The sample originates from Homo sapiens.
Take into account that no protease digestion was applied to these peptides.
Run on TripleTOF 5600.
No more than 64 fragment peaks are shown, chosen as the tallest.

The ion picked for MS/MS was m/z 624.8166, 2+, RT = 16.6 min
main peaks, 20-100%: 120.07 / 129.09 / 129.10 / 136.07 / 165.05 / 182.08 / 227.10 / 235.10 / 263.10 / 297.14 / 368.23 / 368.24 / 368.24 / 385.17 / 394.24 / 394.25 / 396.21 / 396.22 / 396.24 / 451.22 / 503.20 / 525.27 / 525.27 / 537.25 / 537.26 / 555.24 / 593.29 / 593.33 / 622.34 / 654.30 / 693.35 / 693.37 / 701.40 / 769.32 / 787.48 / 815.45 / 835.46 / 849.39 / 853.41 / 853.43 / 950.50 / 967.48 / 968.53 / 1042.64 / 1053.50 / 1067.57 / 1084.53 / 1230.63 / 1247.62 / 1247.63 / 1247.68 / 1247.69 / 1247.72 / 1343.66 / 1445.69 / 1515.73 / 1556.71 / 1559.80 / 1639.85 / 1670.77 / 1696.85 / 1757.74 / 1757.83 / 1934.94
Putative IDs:
  GPAAVPEASSTVY (confidence 90%)
PTMs: none
Formula: C55H85N13O20
Calculated monoisotopic mass: 1247.6034 Da
Explained intensity: 19%
Source protein: Semaphorin-4A (SEMA4A, Q9H3S1)
Ions assigned: y1 = 182.08, y8 = 853.41, b4 = 297.14, b5 = 396.22, b7 = 622.34, b8 = 693.35, b12 = 1067.57, y4-H2O = 451.22, b10-H2O = 849.39, a5 = 368.23